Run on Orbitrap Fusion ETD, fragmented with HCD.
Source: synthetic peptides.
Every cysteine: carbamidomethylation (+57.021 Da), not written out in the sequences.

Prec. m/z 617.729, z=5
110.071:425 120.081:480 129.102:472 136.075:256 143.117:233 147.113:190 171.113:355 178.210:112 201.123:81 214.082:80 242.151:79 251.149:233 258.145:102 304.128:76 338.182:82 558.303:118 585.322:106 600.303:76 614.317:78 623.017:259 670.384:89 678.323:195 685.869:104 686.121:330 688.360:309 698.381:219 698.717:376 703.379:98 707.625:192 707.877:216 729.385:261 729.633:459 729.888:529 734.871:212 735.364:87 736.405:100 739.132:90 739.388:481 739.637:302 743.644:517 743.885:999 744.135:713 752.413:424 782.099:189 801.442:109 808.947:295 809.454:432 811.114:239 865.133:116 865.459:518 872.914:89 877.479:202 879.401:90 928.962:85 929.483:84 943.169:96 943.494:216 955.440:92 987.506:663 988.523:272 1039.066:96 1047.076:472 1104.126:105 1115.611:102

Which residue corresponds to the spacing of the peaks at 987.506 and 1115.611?
Gap: 128.105 | Match: lysine (K) | Residue mass: 128.095

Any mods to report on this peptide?
No, none.

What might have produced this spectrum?
1. LGSSFYSHLPELHIFQIKGEIGNQLEK (firm, 99%)

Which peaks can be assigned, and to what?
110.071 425 H immonium
120.081 480 F immonium
129.102 472 y1-H2O+
136.075 256 Y immonium
143.117 233 a2+
147.113 190 y1+
171.113 355 b2+
178.210 112 unassigned
201.123 81 unassigned
214.082 80 unassigned
242.151 79 internal-QI
251.149 233 internal-HL
258.145 102 b3+
304.128 76 unassigned
338.182 82 internal-SHL
558.303 118 y10++
585.322 106 y15+++
600.303 76 unassigned
614.317 78 precursor-NH3^5
623.017 259 y16+++
670.384 89 unassigned
678.323 195 unassigned
685.869 104 unassigned
686.121 330 unassigned
688.360 309 y6+
698.381 219 y18+++
698.717 376 y18+++ isotope
703.379 98 unassigned
707.625 192 unassigned
707.877 216 unassigned
729.385 261 unassigned
729.633 459 unassigned
729.888 529 unassigned
734.871 212 b13++
735.364 87 b13++ isotope
736.405 100 unassigned
739.132 90 unassigned
739.388 481 unassigned
739.637 302 unassigned
743.644 517 unassigned
743.885 999 y13-NH3++
744.135 713 unassigned
752.413 424 y13++
782.099 189 unassigned
801.442 109 y7+
808.947 295 y14++
809.454 432 y14++ isotope
811.114 239 unassigned
865.133 116 y22+++
865.459 518 unassigned
872.914 89 unassigned
877.479 202 y15++
879.401 90 b8+
928.962 85 b16++
929.483 84 unassigned
943.169 96 y24+++
943.494 216 y24+++ isotope
955.440 92 unassigned
987.506 663 y9+
988.523 272 y9+ isotope
1039.066 96 unassigned
1047.076 472 y18++
1104.126 105 unassigned
1115.611 102 y10+

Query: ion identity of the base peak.
The peak at m/z 743.885 is the ion y13-NH3++, which here means the last 13 residues (FQIKGEIGNQLEK), charge 2+ after loss of ammonia.